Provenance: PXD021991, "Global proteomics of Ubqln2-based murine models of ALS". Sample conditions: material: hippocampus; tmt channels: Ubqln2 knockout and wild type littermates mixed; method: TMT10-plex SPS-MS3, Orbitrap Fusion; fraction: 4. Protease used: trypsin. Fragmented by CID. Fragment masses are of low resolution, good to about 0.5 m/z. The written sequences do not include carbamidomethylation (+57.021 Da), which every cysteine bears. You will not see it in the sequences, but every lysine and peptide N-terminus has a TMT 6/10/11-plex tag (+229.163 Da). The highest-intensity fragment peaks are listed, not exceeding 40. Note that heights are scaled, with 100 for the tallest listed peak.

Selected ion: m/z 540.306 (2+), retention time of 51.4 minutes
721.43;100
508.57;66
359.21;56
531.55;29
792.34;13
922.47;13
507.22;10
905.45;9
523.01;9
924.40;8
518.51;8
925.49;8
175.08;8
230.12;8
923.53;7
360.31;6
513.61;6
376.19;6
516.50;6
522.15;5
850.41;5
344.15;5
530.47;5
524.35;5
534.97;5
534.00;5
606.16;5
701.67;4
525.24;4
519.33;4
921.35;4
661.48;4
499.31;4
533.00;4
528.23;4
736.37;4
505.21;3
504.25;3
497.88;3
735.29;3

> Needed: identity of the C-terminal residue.
R, arginine.

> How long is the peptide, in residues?
Length: 7 residues.

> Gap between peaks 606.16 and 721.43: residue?
The peaks are 115.27 apart, matching aspartate (D) with residue mass 115.03.

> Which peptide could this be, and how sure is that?
1. NYVDALR (very high, 98%)

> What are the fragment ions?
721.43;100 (b4)
508.57;66 (none)
359.21;56 (y3)
531.55;29 (precursor-18^2+)
792.34;13 (b5)
922.47;13 (none)
507.22;10 (b2)
905.45;9 (b6)
523.01;9 (none)
924.40;8 (none)
518.51;8 (none)
925.49;8 (none)
175.08;8 (y1)
230.12;8 (none)
923.53;7 (none)
360.31;6 (y3 isotope)
513.61;6 (none)
376.19;6 (none)
516.50;6 (none)
522.15;5 (none)
850.41;5 (none)
344.15;5 (b1)
530.47;5 (none)
524.35;5 (none)
534.97;5 (none)
534.00;5 (none)
606.16;5 (b3)
701.67;4 (none)
525.24;4 (none)
519.33;4 (none)
921.35;4 (none)
661.48;4 (none)
499.31;4 (none)
533.00;4 (none)
528.23;4 (none)
736.37;4 (y6)
505.21;3 (none)
504.25;3 (none)
497.88;3 (none)
735.29;3 (none)

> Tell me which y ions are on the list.
y1, y3 and y6.

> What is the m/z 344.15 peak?
The ion observed at m/z 344.15 is b1. It represents the first residue (N), charge 1+.